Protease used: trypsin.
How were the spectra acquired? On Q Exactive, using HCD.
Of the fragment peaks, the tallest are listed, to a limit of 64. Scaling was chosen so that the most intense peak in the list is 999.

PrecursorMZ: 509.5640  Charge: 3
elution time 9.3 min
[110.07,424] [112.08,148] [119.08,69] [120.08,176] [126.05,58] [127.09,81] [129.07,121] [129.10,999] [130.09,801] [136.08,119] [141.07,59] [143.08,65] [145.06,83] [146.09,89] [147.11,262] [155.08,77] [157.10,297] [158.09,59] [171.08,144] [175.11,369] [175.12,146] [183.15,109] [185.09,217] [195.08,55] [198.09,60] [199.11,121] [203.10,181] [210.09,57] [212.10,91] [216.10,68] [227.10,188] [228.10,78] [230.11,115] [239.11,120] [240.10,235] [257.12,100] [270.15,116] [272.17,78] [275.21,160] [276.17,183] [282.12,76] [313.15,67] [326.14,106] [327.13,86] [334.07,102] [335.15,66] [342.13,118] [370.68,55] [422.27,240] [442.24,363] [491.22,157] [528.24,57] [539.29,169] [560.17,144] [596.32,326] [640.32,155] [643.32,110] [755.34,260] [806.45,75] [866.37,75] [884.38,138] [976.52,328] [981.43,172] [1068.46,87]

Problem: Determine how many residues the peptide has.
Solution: 13 residues long.

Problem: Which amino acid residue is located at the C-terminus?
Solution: The residue is lysine (K).

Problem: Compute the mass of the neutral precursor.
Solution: 1525.670 Da; that is (m/z − 1.00728) times 3.

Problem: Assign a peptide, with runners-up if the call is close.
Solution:
1. TTQQSPEDCDFKK - 99%

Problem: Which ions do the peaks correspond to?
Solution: 120.08 [imm(F)]; 129.10 [y1-H2O]; 130.09 [y1-NH3]; 147.11 [y1]; 175.11 [a2]; 185.09 [b2-H2O]; 203.10 [b2]; 275.21 [y2]; 313.15 [b3-H2O]; 334.07 [internal-DCD]; 342.13 [internal-PED]; 422.27 [y3]; 491.22 [y8++]; 528.24 [b5-H2O]; 560.17 [internal-PEDCD]; 640.32 [y5]; 755.34 [y6]; 866.37 [y7-H2O]; 884.38 [y7]; 981.43 [y8]; 1068.46 [y9]

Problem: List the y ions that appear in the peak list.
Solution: y1, y2, y3, y5, y6, y7, y8 and y9.

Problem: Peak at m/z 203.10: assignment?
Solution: The peak at m/z 203.10 is assigned to b2, which represents the first 2 residues (TT), charge 1+.

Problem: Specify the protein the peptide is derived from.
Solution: Cathelicidin antimicrobial peptide (CAMP, P49913), residues 89 to 101.